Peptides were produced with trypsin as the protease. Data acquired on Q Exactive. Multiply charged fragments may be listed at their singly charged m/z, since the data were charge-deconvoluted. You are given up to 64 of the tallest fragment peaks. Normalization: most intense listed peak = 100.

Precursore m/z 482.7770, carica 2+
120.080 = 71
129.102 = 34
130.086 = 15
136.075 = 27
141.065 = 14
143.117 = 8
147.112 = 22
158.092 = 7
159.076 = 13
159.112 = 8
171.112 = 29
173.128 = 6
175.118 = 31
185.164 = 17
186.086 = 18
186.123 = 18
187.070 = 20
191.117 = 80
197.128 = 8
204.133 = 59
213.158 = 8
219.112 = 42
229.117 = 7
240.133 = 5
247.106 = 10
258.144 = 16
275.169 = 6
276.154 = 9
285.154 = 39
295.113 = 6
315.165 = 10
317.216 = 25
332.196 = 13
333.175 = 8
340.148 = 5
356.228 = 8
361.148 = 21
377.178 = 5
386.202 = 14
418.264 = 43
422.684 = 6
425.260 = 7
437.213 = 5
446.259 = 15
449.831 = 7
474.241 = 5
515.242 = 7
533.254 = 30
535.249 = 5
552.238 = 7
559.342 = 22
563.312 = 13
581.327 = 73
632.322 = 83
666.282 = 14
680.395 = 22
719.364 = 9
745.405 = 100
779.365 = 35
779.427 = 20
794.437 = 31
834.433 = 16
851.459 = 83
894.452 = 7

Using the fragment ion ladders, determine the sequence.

The precursor at m/z 482.7770, charge 2+, has a neutral mass of 963.539 Da.

y ladder as read from the C-terminus, with water plus a proton (19.018) as the base:
y1 147.112: +128.094 = K
y2 204.133: +57.021 = G
y3 317.216: +113.083 = L/I
y4 418.264: +101.048 = T
y5 581.327: +163.063 = Y
y6 680.395: +99.068 = V
y7 794.437: +114.042 = N
y8 851.459: +57.022 = G
MH+ exceeds the last y ion by 113.09, corresponding to L/I

b series, N-terminal residue first, counted from a proton (1.007):
b2 171.112: +170.105 = maybe A + V, or G + L/I; order not shown
b3 285.154: +114.042 = N

Match: LGNVYTIGK, calculated mass 963.539 Da. Caveat: nothing in these steps tells L from I.

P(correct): 0.99
Annotation: y1-18 (129.102) | y1-17 (130.086) | Y immonium (136.075) | a2 (143.117) | y1 (147.112) | b2 (171.112) | y2-18 (186.123) | y2 (204.133) | b3 (285.154) | y3 (317.216) | int(NVY) (377.178) | y4 (418.264) | y5-18 (563.312) | y5 (581.327) | y6 (680.395) | y7 (794.437) | y8-17 (834.433) | y8 (851.459)